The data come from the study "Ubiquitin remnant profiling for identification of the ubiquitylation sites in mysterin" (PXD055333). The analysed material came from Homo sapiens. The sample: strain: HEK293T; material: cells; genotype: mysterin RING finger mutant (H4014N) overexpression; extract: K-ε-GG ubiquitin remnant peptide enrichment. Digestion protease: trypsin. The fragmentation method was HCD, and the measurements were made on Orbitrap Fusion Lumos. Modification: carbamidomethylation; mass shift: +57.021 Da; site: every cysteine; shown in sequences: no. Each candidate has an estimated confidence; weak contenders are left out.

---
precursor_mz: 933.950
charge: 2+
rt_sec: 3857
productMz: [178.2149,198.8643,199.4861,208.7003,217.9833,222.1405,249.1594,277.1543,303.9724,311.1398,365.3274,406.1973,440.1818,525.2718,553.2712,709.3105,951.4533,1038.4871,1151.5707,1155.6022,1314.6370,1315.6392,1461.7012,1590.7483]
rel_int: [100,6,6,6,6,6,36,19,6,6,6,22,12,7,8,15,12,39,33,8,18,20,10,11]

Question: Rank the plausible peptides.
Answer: LYEFYLSK[GG]CSESVK
Probability: 0.99

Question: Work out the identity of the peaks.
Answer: 709.31 = y6, 951.45 = y7, 1038.49 = y8, 1151.57 = y9, 1314.64 = y10, 1461.70 = y11, 1590.75 = y12, 277.15 = b2, 406.20 = b3, 553.27 = b4, 249.16 = a2, 525.27 = a4, 311.14 = internal-FY, 440.18 = internal-YEF, 1315.64 = y10 isotope

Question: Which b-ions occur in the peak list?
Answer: b2, b3 and b4.